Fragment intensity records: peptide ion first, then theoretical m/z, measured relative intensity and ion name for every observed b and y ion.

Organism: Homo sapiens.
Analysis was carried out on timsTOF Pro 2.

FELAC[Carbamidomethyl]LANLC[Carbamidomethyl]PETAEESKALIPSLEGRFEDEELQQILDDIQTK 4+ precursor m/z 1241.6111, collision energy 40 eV
277.118	70	b2
461.239	52	b4
604.330	33	y5
719.357	50	y6
734.354	30	b6
805.391	14	b7
919.434	46	b8
1032.518	51	b9
1089.040	100	y18(2+)
1181.077	47	b21(2+)
1192.549	34	b10
1302.145	42	y22(2+)

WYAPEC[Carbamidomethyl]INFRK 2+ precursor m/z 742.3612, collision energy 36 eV
350.150	90	b2
421.187	34	b3
450.282	27	y3
564.325	26	y4
677.409	17	y5
807.313	17	b6
837.440	24	y6
966.483	14	y7
1034.440	32	b8
1063.535	100	y8
1134.572	2	y9
1297.636	14	y10
1337.609	24	b10

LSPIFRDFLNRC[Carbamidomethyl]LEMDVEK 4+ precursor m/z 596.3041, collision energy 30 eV
276.155	61	y2
375.224	83	y3
490.251	53	y4
590.278	50	y9(2+)
621.291	46	y5
647.300	82	y10(2+)
703.842	64	y11(2+)
760.396	31	b12(2+)
777.376	100	y12(2+)
863.418	32	y7
1054.027	72	b17(2+)

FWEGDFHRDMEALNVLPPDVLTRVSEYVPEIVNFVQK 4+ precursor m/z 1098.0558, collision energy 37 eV
537.303	84	y9(2+)
635.351	96	y5
817.856	41	b13(2+)
954.515	58	y16(2+)
980.954	97	b16(2+)
1073.599	100	y9
1166.631	44	y20(2+)
1215.157	40	y21(2+)
1271.699	81	y22(2+)

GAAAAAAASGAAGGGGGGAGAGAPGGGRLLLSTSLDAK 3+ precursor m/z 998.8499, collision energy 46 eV
271.140	85	b4
342.177	45	b5
413.214	100	b6
484.251	34	b7
533.293	56	y5
555.289	40	b8
634.341	47	y6
642.321	52	b9
699.342	68	b10
742.925	60	y15(2+)
770.379	43	b11
806.954	48	y17(2+)
841.416	50	b12
842.473	45	y18(2+)
870.984	68	y19(2+)
935.013	59	y21(2+)
963.524	61	y22(2+)
1012.481	19	b15
1020.545	53	y24(2+)
1024.505	38	b29(2+)
1049.056	7	y25(2+)
1077.567	55	y26(2+)
1113.085	65	y27(2+)
1148.604	70	y28(2+)
1177.115	44	y29(2+)
1220.631	78	y30(2+)
1256.149	71	y31(2+)
1291.668	71	y32(2+)
1510.699	35	b23

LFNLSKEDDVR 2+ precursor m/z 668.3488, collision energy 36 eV
274.187	73	y2
375.203	100	b3
389.214	40	y3
504.241	39	y4
575.319	48	b5
633.284	54	y5
761.379	31	y6
832.456	50	b7
848.411	49	y7
947.483	14	b8
961.495	9	y8
1062.510	54	b9
1075.538	23	y9
1161.579	91	b10
1222.606	58	y10

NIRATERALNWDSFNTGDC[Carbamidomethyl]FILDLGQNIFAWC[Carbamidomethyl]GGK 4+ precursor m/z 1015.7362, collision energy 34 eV
261.156	10	y3
421.186	38	y4
513.296	51	b9(2+)
590.782	100	y10(2+)
607.266	38	y5
619.293	39	y11(2+)
663.357	44	b11(2+)
675.835	49	y12(2+)
678.303	71	y6
720.871	9	b12(2+)
733.348	36	y13(2+)
825.371	44	y7
894.942	42	b15(2+)
938.455	22	y8
1031.490	49	b18(2+)
1052.498	15	y9
1237.578	21	y11
1241.582	20	b21(2+)
1350.662	35	y12
1355.638	18	b23(2+)
1465.689	20	y13
1578.773	26	y14

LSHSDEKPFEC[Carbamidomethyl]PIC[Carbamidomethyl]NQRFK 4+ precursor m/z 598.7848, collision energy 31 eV
399.193	49	b7(2+)
425.214	25	b4
426.711	58	y6(2+)
450.282	47	y3
521.254	49	b9(2+)
531.779	45	y8(2+)
540.241	34	b5
578.341	43	y4
585.775	100	b10(2+)
611.795	46	y9(2+)
665.790	33	b11(2+)
669.284	22	b6
676.316	38	y10(2+)
692.384	29	y5
749.850	46	y11(2+)
770.859	29	b13(2+)
797.379	31	b7
798.377	44	y12(2+)
852.414	31	y6
926.945	34	y14(2+)
965.499	40	y7
1062.551	24	y8
1170.543	25	b10

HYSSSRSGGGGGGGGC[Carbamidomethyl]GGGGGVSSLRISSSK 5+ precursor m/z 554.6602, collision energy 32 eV
301.130	30	b2
388.162	20	b3
408.209	18	y4
439.259	5	y8(2+)
482.775	20	y9(2+)
488.715	48	b10(2+)
517.226	32	b11(2+)
521.293	15	y5
545.737	30	b12(2+)
560.820	38	y11(2+)
562.226	6	b5
574.247	26	b13(2+)
589.330	45	y12(2+)
602.758	73	b14(2+)
617.841	35	y13(2+)
631.269	37	b15(2+)
646.352	38	y14(2+)
674.863	100	y15(2+)
677.394	23	y6
739.795	37	b17(2+)
754.878	29	y16(2+)
790.478	13	y7
805.359	24	b7
811.899	12	y18(2+)
877.510	30	y8
919.402	26	b9
964.542	18	y9
1063.611	24	y10
1120.632	29	y11
1234.675	8	y13
1261.530	19	b15